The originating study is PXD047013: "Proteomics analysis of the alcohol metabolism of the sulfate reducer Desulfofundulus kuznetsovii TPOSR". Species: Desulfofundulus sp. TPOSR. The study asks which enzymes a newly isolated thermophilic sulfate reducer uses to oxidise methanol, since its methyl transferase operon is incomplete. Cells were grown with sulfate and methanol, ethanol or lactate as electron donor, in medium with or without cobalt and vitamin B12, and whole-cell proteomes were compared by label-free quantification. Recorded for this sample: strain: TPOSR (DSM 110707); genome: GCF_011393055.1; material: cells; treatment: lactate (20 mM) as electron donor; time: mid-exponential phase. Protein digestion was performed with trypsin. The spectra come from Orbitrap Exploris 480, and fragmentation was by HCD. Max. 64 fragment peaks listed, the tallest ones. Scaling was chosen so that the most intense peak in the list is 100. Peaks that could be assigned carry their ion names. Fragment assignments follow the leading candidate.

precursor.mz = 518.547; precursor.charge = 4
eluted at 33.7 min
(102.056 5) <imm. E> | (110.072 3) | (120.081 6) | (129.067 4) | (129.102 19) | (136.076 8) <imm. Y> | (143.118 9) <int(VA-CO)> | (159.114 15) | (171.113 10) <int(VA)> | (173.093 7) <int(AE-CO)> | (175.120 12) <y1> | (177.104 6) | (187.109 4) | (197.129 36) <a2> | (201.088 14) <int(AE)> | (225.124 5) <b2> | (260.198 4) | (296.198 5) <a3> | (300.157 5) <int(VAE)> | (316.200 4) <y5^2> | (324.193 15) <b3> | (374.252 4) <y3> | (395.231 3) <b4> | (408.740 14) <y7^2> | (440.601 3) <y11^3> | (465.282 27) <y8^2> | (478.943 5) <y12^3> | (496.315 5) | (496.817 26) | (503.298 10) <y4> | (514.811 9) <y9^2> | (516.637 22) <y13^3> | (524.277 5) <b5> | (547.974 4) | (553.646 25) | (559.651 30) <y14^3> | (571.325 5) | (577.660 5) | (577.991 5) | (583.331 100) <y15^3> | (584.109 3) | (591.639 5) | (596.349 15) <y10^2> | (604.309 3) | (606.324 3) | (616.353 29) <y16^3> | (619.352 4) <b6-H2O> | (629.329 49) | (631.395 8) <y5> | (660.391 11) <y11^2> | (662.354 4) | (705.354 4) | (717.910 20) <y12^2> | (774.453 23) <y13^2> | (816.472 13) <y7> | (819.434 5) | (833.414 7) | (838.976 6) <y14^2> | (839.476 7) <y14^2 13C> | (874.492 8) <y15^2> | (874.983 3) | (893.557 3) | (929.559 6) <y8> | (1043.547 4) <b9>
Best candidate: [Gln->pyro-Glu]-QIVAELDKYVIGQKEAKR (99%)
Modified residues: cyclisation to pyroglutamate on the N-terminus
Elemental formula: C93H155N25O28
Intensity explained: 70%
Backbone bonds with an ion: 14 of 17
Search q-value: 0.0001
Protein: ATP-dependent protease ATPase subunit HslU (hslU, A0A1M6EY39)
Precursor neutral mass: 2070.159 Da
Order not shown by the fragments: Q1-I2, G12-Q13, A16-K17